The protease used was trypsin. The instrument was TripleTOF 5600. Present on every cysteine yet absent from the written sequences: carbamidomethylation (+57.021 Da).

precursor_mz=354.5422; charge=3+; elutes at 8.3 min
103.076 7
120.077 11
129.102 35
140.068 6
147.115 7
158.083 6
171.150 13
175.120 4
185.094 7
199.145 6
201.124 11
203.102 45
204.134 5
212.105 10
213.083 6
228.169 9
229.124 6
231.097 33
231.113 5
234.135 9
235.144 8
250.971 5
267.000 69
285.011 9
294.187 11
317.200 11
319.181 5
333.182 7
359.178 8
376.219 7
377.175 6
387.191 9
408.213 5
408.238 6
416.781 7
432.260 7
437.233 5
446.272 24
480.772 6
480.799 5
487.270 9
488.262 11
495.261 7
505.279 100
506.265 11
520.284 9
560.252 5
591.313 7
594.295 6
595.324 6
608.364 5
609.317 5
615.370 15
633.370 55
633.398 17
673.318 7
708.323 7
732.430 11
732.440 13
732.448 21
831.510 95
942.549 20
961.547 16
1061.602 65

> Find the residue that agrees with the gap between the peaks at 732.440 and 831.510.
A difference of 99.070 is observed; it matches valine (V), residue mass 99.068.

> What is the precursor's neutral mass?
1060.605 Da, which is the difference m/z − 1.00728 multiplied by 3.

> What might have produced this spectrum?
TEVVKPNFK
P(correct): 0.99
Alternatives: none

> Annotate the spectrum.
mz,ion
129.10,y1-H2O
147.12,y1
203.10,a2
231.10,b2
319.18,b6-NH3^2+
480.77,y8^2+
487.27,y4-H2O
505.28,y4
633.37,y5
732.44,y6
831.51,y7
942.55,y8-H2O
1061.60,precursor